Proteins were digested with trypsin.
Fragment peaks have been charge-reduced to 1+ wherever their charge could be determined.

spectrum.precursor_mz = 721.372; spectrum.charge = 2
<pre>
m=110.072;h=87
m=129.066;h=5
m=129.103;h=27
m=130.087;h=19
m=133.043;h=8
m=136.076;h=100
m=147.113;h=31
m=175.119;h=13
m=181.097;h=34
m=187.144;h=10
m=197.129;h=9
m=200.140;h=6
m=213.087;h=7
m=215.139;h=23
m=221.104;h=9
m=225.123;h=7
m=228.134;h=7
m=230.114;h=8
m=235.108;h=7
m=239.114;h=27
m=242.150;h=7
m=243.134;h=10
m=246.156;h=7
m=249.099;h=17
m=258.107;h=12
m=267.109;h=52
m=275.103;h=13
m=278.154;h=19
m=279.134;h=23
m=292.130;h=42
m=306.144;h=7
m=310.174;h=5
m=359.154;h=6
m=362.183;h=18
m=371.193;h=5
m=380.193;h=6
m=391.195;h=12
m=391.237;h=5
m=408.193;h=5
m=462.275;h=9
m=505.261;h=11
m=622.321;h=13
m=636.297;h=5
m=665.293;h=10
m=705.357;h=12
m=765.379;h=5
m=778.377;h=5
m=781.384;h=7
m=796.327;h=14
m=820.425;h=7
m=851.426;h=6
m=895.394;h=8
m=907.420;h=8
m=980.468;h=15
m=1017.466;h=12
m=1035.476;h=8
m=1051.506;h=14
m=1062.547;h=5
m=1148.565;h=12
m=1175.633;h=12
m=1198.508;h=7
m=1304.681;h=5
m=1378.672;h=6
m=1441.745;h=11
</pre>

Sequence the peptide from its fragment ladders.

The precursor at m/z 721.372 with charge 2+ has a neutral mass of 1440.729 Da.

For the y series, read from the C-terminus and start from water plus a proton (19.018):
y1 147.113: +128.095 = K
y2 278.154: +131.041 = M
y3 391.237: +113.083 = L/I
y4 462.275: +71.038 = A
y 820.425: +358.150 = residues not identified by this step
y 1062.547: +242.122 = a gap, perhaps E + L/I, or K + N
y 1175.633: +113.086 = L/I
y 1304.681: +129.048 = E
MH+ exceeds the last y ion by 137.06, corresponding to H

b series, reading in from the N-terminus, initial value a proton (1.007):
b2 267.109: +266.102 = a gap, perhaps E + H
b3 380.193: +113.084 = L/I
b5 622.321: +242.128 = a gap, perhaps E + L/I, or K + N
b7 851.426: +229.105 = a gap, perhaps Q + T
b8 980.468: +129.042 = E
b9 1051.506: +71.038 = A
Subtracting water and the last b ion from MH+: 372.22 = residues not identified by this step

Reading, N- to C-terminus: HEL{242.128}{229.105}EALMK (unresolved stretches are given as masses). Leu and Ile weigh the same, so both are written L.

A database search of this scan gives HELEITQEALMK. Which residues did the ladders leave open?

242.128: EI, 242.127 by calculation
229.105: TQ, 229.106 by calculation
The whole peptide comes to 1440.728 Da, against 1440.729 measured.

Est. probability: 0.99
Ions assigned:
147.113: y1 +K
278.154: y2 +M
391.237: y3 +L
462.275: y4 +A
820.425: y7 +TQE
1062.547: y9 +EI
1175.633: y10 +L
1304.681: y11 +E
267.109: b2 +HE
380.193: b3 +L
622.321: b5 +EI
851.426: b7 +TQ
980.468: b8 +E
1051.506: b9 +A
129.103: y1-H2O
130.087: y1-NH3
249.099: b2-H2O
705.357: b6-H2O
239.114: a2
1441.745: p
187.144: internal IT-CO
197.129: internal IT-H2O
215.139: internal IT
225.123: internal EL-H2O
230.114: internal TQ
243.134: internal EL
258.107: internal QE
359.154: internal TQE
110.072: imm. H